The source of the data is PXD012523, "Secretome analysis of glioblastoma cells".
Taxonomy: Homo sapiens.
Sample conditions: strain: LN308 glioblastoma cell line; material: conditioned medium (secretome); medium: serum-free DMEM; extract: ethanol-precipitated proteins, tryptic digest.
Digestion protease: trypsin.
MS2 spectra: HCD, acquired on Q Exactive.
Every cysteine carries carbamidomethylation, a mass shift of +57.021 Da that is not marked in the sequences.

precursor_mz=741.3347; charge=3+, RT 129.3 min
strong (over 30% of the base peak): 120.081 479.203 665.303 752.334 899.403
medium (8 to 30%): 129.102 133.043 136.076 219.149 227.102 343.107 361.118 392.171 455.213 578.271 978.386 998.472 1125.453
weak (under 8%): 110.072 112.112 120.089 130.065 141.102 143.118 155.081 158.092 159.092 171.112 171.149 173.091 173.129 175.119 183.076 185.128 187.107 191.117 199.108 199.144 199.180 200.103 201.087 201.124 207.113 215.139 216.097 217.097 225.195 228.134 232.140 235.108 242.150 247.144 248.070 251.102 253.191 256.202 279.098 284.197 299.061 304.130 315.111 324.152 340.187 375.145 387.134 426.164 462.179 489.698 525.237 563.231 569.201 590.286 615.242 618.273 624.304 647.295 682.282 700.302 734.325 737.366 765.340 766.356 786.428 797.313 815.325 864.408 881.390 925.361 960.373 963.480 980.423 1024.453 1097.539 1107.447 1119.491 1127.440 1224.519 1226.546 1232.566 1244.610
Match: EACPELDYFVVFSSVSCGR (99%)
Modified residues: only the fixed ones | Molecular formula: C97H144N24O32S2 | Calculated mass: 2220.9820 Da | Precursor error: +0.1 ppm | Explained intensity: 81% | Bond coverage: 15 of 18 | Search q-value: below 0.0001 | Measured neutral mass: 2220.982 Da
Fragment assignments: 120.081 [immonium F], 133.043 [immonium C(cam)], 136.076 [immonium Y], 158.092 [y1-17], 171.149 [internal VV-28], 173.091 [a2], 175.119 [y1], 183.076 [b2-18], 187.107 [internal SV], 199.108 [internal PE-28], 199.144 [internal VV], 201.087 [b2], 207.113 [internal FS-28], 217.097 [internal FS-18], 219.149 [internal FV-28], 227.102 [internal PE], 232.140 [y2], 235.108 [internal FS], 247.144 [internal FV], 248.070 [internal SC], 251.102 [internal DY-28], 279.098 [internal DY], 324.152 [y6-18^2+], 340.187 [internal PEL], 343.107 [b3-18], 361.118 [b3], 375.145 [y3-17], 387.134 [internal CPE], 392.171 [y3], 426.164 [internal DYF], 455.213 [internal PELD], 462.179 [y4-17], 479.203 [y4], 525.237 [internal DYFV], 569.201 [b5-18], 578.271 [y5], 618.273 [internal PELDY], 647.295 [y6-18], 665.303 [y6], 682.282 [b6-18], 700.302 [b6], 734.325 [y7-18], 752.334 [y7], 765.340 [internal PELDYF], 797.313 [b7-18], 815.325 [b7], 881.390 [y8-18], 899.403 [y8], 960.373 [b8-18], 978.386 [b8], 998.472 [y9], 1097.539 [y10], 1107.447 [b9-18], 1125.453 [b9], 1224.519 [b10], 1244.610 [y11]